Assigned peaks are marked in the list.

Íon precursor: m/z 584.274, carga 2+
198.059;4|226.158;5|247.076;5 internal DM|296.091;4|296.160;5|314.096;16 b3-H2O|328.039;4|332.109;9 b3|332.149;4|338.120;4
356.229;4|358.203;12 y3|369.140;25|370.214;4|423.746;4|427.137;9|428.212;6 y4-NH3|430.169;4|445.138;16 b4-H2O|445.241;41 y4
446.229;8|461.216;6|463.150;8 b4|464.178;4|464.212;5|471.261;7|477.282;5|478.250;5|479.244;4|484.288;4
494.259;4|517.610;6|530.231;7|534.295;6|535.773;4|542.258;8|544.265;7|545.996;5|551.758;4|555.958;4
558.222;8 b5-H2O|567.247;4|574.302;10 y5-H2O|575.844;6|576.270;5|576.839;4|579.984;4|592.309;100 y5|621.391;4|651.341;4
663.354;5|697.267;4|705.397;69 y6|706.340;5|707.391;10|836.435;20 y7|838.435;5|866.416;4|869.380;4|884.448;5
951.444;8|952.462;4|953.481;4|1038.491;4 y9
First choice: ESDMIFSNPK (very strong)
Modifications: none | Chemical formula: C50H78N12O18S | Matched intensity: 55% | Bond coverage: 6 of 9 | Precursor neutral mass: 1166.533 Da

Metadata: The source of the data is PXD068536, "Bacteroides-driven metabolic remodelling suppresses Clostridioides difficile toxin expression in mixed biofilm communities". In terms of species, the sample is from Phocaeicola dorei CL02T00C15. Sample details: strain: CL02T00C15; medium: SAB+ broth. Proteolysis was carried out with trypsin. For these measurements the instrument was timsTOF Pro.